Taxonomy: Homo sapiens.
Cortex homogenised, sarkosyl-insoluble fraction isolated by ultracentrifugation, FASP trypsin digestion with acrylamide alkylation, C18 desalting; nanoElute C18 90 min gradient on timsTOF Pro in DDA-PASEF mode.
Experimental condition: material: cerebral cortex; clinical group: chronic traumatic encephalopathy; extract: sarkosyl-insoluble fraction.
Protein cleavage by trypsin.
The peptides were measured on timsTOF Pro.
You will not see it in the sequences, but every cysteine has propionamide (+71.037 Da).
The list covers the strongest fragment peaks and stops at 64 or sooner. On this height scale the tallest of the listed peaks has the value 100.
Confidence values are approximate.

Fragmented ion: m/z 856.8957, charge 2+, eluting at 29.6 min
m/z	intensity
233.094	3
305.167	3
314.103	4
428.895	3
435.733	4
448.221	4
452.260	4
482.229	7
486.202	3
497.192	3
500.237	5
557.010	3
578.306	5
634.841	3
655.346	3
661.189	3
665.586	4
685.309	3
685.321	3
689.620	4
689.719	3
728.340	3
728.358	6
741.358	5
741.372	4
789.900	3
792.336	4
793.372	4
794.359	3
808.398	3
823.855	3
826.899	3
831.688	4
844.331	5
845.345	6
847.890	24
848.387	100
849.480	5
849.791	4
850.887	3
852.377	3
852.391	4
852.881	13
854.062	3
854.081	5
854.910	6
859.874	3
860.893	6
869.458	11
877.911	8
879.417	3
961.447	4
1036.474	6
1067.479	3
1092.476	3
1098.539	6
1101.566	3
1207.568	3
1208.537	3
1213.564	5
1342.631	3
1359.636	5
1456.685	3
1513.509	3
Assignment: QELEDNDKYQQFR
Match probability: 99%
Mods: none
Formula: C73H109N21O27
Theoretical neutral mass: 1711.7802 Da
Mass error: -1.9 ppm
Matched intensity: 46%
From protein: Ankyrin-2 (ANK2, Q01484)
Position in protein: 2142-2154
Taxon: Homo sapiens
Neutral mass: 1711.777 Da
Stretches of unproven order: Q1-E2, L3-E4, N6-D7, Q10-R13
Peak labels:
233.094	3	?
305.167	3	y2-17
314.103	4	?
428.895	3	?
435.733	4	?
448.221	4	?
452.260	4	?
482.229	7	b4-18
486.202	3	?
497.192	3	?
500.237	5	b4
557.010	3	?
578.306	5	y4
634.841	3	?
655.346	3	?
661.189	3	?
665.586	4	?
685.309	3	?
685.321	3	?
689.620	4	?
689.719	3	?
728.340	3	y11^2
728.358	6	?
741.358	5	?
741.372	4	y5
789.900	3	?
792.336	4	?
793.372	4	?
794.359	3	?
808.398	3	?
823.855	3	?
826.899	3	?
831.688	4	?
844.331	5	b7
845.345	6	?
847.890	24	p-18^2
848.387	100	p-17^2
849.480	5	?
849.791	4	?
850.887	3	?
852.377	3	?
852.391	4	?
852.881	13	?
854.062	3	?
854.081	5	?
854.910	6	?
859.874	3	?
860.893	6	?
869.458	11	y6
877.911	8	?
879.417	3	?
961.447	4	?
1036.474	6	?
1067.479	3	?
1092.476	3	?
1098.539	6	y8
1101.566	3	?
1207.568	3	?
1208.537	3	?
1213.564	5	y9
1342.631	3	?
1359.636	5	?
1456.685	3	?
1513.509	3	?